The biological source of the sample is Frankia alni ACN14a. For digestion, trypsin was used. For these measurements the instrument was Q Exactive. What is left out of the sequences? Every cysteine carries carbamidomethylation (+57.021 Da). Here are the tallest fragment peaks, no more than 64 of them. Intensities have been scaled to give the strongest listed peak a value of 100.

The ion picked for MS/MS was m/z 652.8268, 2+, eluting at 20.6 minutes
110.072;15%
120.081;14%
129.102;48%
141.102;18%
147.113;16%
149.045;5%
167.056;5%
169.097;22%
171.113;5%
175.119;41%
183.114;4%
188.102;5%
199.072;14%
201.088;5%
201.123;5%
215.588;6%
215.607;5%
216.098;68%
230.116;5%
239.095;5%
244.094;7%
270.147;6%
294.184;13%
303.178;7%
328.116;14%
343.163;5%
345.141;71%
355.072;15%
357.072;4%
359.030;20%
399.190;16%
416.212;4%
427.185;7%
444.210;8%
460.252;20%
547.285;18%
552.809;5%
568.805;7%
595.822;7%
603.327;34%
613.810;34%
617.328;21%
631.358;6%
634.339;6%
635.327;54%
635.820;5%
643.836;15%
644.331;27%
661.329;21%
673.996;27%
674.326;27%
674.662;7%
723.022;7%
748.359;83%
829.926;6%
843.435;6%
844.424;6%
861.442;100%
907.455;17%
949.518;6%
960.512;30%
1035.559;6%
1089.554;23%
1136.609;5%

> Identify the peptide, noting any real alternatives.
#1 TNEVLSNSPSTR, very strong

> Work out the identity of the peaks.
175.119 -> y1 | 183.114 -> int(LS-H2O) | 188.102 -> a2 | 199.072 -> b2-NH3 | 201.123 -> int(LS) | 216.098 -> b2 | 244.094 -> int(NE) | 328.116 -> b3-NH3 | 343.163 -> int(NEV) | 345.141 -> b3 | 416.212 -> a4 | 427.185 -> b4-NH3 | 444.210 -> b4 | 460.252 -> y4 | 547.285 -> y5 | 644.331 -> b6 | 661.329 -> y6 | 748.359 -> y7 | 843.435 -> y8-H2O | 844.424 -> y8-NH3 | 861.442 -> y8 | 960.512 -> y9 | 1089.554 -> y10